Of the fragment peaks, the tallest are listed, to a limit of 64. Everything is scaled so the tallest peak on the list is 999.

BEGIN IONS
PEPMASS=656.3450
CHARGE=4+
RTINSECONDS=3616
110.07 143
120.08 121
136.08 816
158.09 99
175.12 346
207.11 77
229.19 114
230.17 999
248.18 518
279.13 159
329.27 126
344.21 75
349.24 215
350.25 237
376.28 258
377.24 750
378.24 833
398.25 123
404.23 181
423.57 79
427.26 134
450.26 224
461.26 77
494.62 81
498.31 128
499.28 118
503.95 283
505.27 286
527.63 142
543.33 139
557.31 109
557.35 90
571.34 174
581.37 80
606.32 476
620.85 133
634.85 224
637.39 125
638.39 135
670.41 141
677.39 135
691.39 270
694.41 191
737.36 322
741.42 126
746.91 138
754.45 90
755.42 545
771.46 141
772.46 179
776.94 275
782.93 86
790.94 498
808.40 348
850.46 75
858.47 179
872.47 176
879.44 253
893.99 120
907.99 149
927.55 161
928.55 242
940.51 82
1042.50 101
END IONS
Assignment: [+229.1629]-DRDRPISQALQAYAAMTTSAAR
Certainty: high, 99%
Modified residues: a TMT 6/10/11-plex tag on the N-terminus; Chemical formula: C107[13C]4H185N34[15N]O36S; Theoretical neutral mass: 2621.3547 Da; Source protein: Dihydroxy-acid dehydratase (ilvD, Q31QL1); Position in protein: 585-606; Taxon: Synechococcus elongatus
Peak labels: 175.12 y1 | 404.23 y4 | 505.27 y5 | 606.32 y6 | 737.36 y7 | 808.40 y8 | 879.44 y9 | 1042.50 y10 | 634.85 b9^2 | 423.57 b9^3 | 691.39 b10^2 | 461.26 b10^3 | 755.42 b11^2 | 503.95 b11^3 | 790.94 b12^2 | 527.63 b12^3 | 872.47 b13^2 | 907.99 b14^2 | 158.09 y1-17 | 746.91 b11-17^2 | 136.08 Y immonium | 230.17 tag ion

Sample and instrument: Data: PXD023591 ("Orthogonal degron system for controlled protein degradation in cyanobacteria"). The sample comes from Synechococcus elongatus PCC 7942 = FACHB-805. Conditions of this sample: strain: PCC 7942; method: TMT labelling, nanoLC-MS/MS Q Exactive HF-X, HCD DDA; mixed conditions: uninduced, 2 h induced, 4 h induced degron system (3 replicates each). Digested with trypsin.